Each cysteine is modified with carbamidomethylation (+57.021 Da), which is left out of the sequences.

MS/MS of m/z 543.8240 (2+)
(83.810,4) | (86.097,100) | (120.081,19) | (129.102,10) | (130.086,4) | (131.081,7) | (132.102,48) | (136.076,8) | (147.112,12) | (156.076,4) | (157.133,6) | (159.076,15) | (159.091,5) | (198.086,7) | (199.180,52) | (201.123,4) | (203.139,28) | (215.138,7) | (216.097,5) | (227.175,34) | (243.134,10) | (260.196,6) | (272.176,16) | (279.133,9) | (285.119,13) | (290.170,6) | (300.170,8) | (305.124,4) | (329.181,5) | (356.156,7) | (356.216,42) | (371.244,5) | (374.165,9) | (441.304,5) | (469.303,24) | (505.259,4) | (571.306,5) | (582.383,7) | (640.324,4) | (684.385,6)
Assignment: LIEIISGASAL - almost certain, 99%
PTMs: none
Molecular formula: C49H87N11O16
Calculated monoisotopic mass: 1085.6332 Da
Precursor mass error: +0.2 ppm
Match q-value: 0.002
Protein match: ATP synthase subunit gamma (PSYICH_LOCUS10822, A0A9P0D5V1)
Location: 286-296
Protein's organism: Psylliodes chrysocephalus
Measured neutral mass: 1085.633 Da
Termini: one end was not made by the enzyme
Stretches of unproven order: S6-A8
Identified fragments:
(83.810,4) (?) | (86.097,100) (imm. L/I) | (120.081,19) (?) | (129.102,10) (?) | (130.086,4) (?) | (131.081,7) (AS-CO internal) | (132.102,48) (y1) | (136.076,8) (?) | (147.112,12) (?) | (156.076,4) (?) | (157.133,6) (?) | (159.076,15) (AS internal) | (159.091,5) (?) | (198.086,7) (SGA-H2O internal) | (199.180,52) (a2) | (201.123,4) (IS internal) | (203.139,28) (y2) | (215.138,7) (IE-CO internal) | (216.097,5) (SGA internal) | (227.175,34) (b2) | (243.134,10) (IE internal) | (260.196,6) (?) | (272.176,16) (?) | (279.133,9) (?) | (285.119,13) (?) | (290.170,6) (y3) | (300.170,8) (?) | (305.124,4) (?) | (329.181,5) (ISGA internal) | (356.156,7) (?) | (356.216,42) (b3) | (371.244,5) (?) | (374.165,9) (?) | (441.304,5) (a4) | (469.303,24) (b4) | (505.259,4) (y6) | (571.306,5) (?) | (582.383,7) (b5) | (640.324,4) (?) | (684.385,6) (?)

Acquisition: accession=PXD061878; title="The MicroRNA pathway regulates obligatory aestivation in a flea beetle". Organism: Psylliodes chrysocephalus. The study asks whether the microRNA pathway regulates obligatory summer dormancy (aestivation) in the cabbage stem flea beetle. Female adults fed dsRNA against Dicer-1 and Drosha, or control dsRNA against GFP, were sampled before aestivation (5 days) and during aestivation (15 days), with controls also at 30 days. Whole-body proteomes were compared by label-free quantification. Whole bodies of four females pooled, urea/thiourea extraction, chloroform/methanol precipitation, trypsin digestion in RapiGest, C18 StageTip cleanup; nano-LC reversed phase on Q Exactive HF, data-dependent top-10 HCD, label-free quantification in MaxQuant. Sample details: material: whole body, adult females (pool of 4). For digestion, trypsin was used. Which fragmentation method? HCD.